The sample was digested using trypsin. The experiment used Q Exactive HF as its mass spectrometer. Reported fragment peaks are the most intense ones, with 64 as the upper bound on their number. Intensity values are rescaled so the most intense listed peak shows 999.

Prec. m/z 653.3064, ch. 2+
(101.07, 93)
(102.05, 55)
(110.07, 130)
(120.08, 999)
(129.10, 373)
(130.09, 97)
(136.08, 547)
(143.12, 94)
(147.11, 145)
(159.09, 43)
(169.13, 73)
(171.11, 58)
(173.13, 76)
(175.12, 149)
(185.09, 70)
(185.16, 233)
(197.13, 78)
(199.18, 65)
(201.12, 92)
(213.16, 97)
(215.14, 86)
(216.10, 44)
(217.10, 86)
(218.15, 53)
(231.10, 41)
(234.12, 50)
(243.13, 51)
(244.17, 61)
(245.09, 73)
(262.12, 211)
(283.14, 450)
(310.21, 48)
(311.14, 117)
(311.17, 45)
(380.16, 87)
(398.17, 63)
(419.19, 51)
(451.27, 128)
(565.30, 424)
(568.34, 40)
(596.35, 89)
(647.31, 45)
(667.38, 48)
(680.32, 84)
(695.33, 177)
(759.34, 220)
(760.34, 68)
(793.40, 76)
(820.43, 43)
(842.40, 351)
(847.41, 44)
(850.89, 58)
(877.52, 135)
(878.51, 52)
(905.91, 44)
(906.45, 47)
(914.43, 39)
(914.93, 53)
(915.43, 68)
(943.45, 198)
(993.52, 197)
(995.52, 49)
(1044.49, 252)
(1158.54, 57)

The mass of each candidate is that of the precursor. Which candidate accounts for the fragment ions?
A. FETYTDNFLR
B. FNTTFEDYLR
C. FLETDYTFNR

B fits best. b and y ions matched in the spectrum: 2 for A, 8 for B and 2 for C.

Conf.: 0.99
Annotated peaks: {"102.05": "Imm-E", "120.08": "Imm-F", "136.08": "Imm-Y", "175.12": "y1", "234.12": "a2", "245.09": "b2-17", "262.12": "b2", "451.27": "y3", "695.33": "y5", "842.40": "y6", "943.45": "y7", "1044.49": "y8", "1158.54": "y9"}